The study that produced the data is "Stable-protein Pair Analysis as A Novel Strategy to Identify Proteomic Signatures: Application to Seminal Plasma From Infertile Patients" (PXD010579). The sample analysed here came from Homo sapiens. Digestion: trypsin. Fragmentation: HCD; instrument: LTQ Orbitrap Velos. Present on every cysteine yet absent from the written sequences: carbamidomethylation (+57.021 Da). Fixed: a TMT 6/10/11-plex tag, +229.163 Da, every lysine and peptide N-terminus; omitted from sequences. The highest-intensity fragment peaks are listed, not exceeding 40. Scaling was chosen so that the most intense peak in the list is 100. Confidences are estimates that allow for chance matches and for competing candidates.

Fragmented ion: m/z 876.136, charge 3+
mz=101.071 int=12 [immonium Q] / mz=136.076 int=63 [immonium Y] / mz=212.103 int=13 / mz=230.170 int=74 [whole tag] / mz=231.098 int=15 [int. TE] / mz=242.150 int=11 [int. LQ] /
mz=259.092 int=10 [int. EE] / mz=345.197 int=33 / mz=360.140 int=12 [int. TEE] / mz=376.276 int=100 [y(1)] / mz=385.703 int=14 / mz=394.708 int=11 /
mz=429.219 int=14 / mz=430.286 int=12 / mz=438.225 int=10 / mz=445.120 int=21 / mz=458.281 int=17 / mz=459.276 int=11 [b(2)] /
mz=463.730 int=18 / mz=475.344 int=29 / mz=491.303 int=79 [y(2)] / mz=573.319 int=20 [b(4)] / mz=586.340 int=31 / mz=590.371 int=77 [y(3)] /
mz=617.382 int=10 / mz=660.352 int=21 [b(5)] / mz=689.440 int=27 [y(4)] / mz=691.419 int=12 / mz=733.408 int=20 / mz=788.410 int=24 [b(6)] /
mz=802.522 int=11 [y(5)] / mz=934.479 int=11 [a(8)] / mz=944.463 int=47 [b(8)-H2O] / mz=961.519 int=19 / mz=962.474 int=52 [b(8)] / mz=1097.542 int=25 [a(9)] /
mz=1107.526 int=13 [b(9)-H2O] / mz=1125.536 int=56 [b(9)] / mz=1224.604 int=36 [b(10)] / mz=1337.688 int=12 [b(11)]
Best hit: TQGGSQSSYVLQTEELVVN[Deamidated]K
Confidence: high, 99%
Next best: none
Modifications: deamidation on N19; Formula: C108[13C]8H190N26[15N]2O40; Explained intensity: 74%; Bonds covered: 13 of 19; Taxon: Homo sapiens; Order taken from the database: T1-Q2, Q12-E15